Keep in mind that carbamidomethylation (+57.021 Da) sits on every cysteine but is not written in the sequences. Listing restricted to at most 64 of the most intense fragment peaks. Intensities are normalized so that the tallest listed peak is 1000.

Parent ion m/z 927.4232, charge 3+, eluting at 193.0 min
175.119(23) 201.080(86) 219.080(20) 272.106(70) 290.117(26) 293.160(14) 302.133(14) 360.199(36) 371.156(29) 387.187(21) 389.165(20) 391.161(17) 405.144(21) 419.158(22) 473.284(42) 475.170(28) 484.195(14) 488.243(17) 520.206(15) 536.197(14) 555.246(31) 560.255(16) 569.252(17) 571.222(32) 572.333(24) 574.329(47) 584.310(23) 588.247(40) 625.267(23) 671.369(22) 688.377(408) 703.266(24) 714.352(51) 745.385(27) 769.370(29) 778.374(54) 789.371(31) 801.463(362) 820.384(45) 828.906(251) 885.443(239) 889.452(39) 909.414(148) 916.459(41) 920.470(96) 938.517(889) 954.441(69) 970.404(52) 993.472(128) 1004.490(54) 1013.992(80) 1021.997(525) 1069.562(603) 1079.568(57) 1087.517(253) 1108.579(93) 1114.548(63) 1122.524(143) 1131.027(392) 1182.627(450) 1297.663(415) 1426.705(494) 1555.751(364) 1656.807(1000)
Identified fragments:
y1 +R: 175.119
y3 +AN: 360.199
y4 +L: 473.284
y5 +T: 574.329
y6 +N: 688.377
y7 +I: 801.463
y8 +H: 938.517
y9 +M: 1069.562
y10 +L: 1182.627
y11 +D: 1297.663
y12 +E: 1426.705
y13 +E: 1555.751
y13(2+): 778.374
y14 +T: 1656.807
y14(2+): 828.906
y15(2+) +I: 885.443
y17(2+) +TD: 993.472
y18(2+) +G: 1021.997
y19(2+) +M: 1087.517
y20(2+) +S: 1131.027
b2 +MS: 219.080
b3 +A: 290.117
b4 +E: 419.158
b5 +T: 520.206
y13-H2O(2+): 769.370
y14-NH3(2+): 820.384
y20-NH3(2+): 1122.524
b3-H2O: 272.106
int. AET: 302.133
int. GTDI: 387.187
int. SAET: 389.165
int. MGTD: 405.144
int. TEED: 475.170
What it could be:
#1 MSAETSMGTDITEEDLMHINTLANR: very strong, 99%
Modified residues: none; Elemental formula: C112H186N32O44S3; Calculated mass: 2779.2463 Da; Mass error: +0.5 ppm; Matched intensity: 85%; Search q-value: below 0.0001; Neutral mass: 2779.248 Da

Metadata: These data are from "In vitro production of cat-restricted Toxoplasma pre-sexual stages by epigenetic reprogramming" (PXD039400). Species in the dataset: Homo sapiens and Toxoplasma gondii RH. The protease used was trypsin. Mass spectrometer used: Q Exactive HF.